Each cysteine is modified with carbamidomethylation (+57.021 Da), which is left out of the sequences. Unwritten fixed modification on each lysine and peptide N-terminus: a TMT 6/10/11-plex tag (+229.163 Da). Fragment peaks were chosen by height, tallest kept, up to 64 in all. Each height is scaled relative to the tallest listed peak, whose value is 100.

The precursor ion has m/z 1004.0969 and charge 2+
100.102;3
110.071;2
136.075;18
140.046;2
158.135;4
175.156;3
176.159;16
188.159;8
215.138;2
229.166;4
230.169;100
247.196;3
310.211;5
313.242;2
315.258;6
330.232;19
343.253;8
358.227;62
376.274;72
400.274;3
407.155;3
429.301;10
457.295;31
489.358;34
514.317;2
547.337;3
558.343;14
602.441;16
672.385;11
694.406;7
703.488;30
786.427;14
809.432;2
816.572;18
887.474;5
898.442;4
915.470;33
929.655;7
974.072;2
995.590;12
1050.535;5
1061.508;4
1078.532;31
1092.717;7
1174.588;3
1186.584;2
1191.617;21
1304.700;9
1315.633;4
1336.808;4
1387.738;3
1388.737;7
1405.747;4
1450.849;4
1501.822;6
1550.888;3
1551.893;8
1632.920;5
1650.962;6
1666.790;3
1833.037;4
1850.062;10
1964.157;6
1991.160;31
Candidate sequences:
1. QVTNNEYIITIIK (confidence 0.99)
Elemental formula: C86[13C]8H157N19[15N]2O26
Calculated monoisotopic mass: 2006.1818 Da
Error: -1.3 ppm
Matched intensity: 77%
Bonds covered: 12 of 12
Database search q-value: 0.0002
Protein: Uncharacterized protein (NEMVEDRAFT_v1g221287, A7T2A4)
Position in protein: 533-545
Protein's organism: Nematostella vectensis
Residues the ladder does not order: none
Peaks accounted for:
y_1: 376.27
y_2: 489.36
y_3: 602.44
y_4: 703.49
y_5: 816.57
y_6: 929.66
y_7: 1092.72
y_11: 1550.89
b_1: 358.23
b_2: 457.30
b_3: 558.34
b_4: 672.39
b_5: 786.43
b_6: 915.47
b_7: 1078.53
b_8: 1191.62
b_9: 1304.70
b_10: 1405.75
y_12-NH3: 1632.92
b_6-NH3: 898.44
b_7-NH3: 1061.51
b_8-NH3: 1174.59
b_10-H2O: 1387.74
a_1: 330.23
a_2: 429.30
a_6: 887.47
a_7: 1050.54
precursor-NH3 2+: 995.59
int. IT: 215.14
int. NEY: 407.16
imm(Y): 136.08
tag ion: 230.17

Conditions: Source species: Nematostella vectensis. Sample details: material: decellularized mesoglea (extracellular matrix). The sample was digested using trypsin. Acquired on Q Exactive.